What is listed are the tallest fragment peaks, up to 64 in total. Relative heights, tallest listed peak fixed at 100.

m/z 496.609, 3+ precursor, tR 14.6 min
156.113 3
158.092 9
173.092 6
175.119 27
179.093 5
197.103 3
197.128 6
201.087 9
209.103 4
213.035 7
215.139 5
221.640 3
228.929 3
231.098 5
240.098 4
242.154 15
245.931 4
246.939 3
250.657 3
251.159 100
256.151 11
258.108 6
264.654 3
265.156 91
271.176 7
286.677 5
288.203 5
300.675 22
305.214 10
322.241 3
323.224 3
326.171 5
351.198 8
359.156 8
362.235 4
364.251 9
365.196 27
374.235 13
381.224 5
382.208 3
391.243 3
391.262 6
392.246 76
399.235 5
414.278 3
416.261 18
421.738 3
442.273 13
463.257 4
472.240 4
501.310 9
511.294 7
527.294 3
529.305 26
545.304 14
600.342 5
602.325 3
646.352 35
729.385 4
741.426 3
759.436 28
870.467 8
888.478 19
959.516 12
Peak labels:
y1-NH3 158.09
internal-AE-CO 173.09
y1 175.12
internal-LT-H2O 197.13
internal-AE 201.09
internal-HA 209.10
internal-LT 215.14
internal-TE 231.10
internal-EQ-H2O 240.10
b2-H2O^2 256.15
internal-EQ 258.11
b2^2 265.16
y2-NH3 271.18
y2 288.20
b3^2 300.68
tag ion 305.21
internal-TEQ 359.16
a1 364.25
b4^2 365.20
b1 392.25
y3-NH3 399.24
y3 416.26
b5^2 421.74
b6-H2O^2 463.26
internal-LTEQ 472.24
a2 501.31
b2-H2O 511.29
y4-H2O 527.29
b2 529.31
y4 545.30
b3 600.34
y5 646.35
b4 729.39
y6-H2O 741.43
y6 759.44
y7-H2O 870.47
y7 888.48
y8 959.52
Sequences that fit:
  [TMTpro]-SHAELTEQIR - 99%
PTMs: a TMTpro tag on the N-terminus
Molecular formula: C57[13C]7H107N17[15N]2O21
Backbone bonds with an ion: 9 of 9
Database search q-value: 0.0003
From protein: MIA SH3 domain ER export factor 3 (Mia3, A0ABK0LMS4)
Position in protein: 1439-1448
Species: Rattus norvegicus
Neutral mass: 1486.805 Da
Order not fixed by the main ion series: none

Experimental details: The sample is from Rattus norvegicus. Sample conditions: material: whole brain. enzyme=trypsin. Fragmentation was carried out by HCD, with Orbitrap Fusion as the instrument.